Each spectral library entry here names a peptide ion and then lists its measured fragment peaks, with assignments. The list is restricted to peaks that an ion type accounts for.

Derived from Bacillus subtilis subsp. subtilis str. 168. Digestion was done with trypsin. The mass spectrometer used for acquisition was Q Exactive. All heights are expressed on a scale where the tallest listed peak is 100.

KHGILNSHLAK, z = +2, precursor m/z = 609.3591
110.072	100	Imm-H
129.102	97	y1-H2O
130.087	16	y1-NH3
147.113	19	y1
218.149	40	y2
249.133	8	b2-NH3
266.161	20	b2
331.234	22	y3
468.290	15	y4
536.296	7	b10^2
545.308	34	y10^2
555.317	11	y5
669.353	8	y6
952.553	83	y9
Chance of being right: 99%

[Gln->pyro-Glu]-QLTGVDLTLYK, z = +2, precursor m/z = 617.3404
129.102	40	y1-H2O
130.086	38	y1-NH3
147.113	24	y1
159.076	19	internal-TG
308.160	34	b3-H2O
310.176	60	y2
326.172	30	b3
365.182	40	b4-H2O
524.312	16	y4
752.420	100	y6
Chance of being right: 99%

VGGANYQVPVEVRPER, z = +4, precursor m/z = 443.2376
129.102	11	a2
136.076	60	Imm-Y
157.097	7	b2
175.119	34	y1
186.089	10	internal-GGA
214.119	18	b3
382.171	13	b5-NH3
399.198	12	b5
401.215	7	y3
639.361	13	y5-NH3
656.382	25	y5
768.393	10	y6-NH3
884.502	22	y7
981.548	100	y8
1080.615	19	y9
Chance of being right: 99%